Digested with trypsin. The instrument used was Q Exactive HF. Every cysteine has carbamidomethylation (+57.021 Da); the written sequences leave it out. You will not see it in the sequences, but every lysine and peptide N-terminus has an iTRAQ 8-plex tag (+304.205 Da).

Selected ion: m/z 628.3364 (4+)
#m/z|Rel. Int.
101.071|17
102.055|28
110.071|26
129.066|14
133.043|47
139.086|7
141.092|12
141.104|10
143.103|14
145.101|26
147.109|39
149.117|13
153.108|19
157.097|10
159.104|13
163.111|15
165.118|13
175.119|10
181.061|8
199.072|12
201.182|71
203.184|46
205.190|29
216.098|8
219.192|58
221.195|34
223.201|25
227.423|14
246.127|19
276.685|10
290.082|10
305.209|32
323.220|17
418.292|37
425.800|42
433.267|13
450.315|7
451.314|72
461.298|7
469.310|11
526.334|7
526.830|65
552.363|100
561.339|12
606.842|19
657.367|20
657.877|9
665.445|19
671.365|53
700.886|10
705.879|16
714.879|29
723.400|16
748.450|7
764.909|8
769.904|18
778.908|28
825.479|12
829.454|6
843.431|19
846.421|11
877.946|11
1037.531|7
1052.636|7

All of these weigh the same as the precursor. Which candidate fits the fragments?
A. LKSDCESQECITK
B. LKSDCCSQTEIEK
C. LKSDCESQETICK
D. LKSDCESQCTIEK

Answer: A
b and y ions that find a matching peak: 15 for A, 7 for B, 12 for C and 10 for D.

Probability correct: 99%
Labelled peaks: 101.071 imm Q | 102.055 imm E | 133.043 imm C(cam) | 276.685 y2(2+) | 305.209 tag ion | 418.292 b1 | 425.800 b2(2+) | 451.314 y1 | 469.310 b3(2+) | 526.830 b4(2+) | 552.363 y2 | 606.842 b5(2+) | 665.445 y3 | 671.365 b6(2+) | 705.879 b7-H2O(2+) | 714.879 b7(2+) | 769.904 b8-H2O(2+) | 778.908 b8(2+) | 825.479 y4 | 843.431 b9(2+) | 1052.636 b4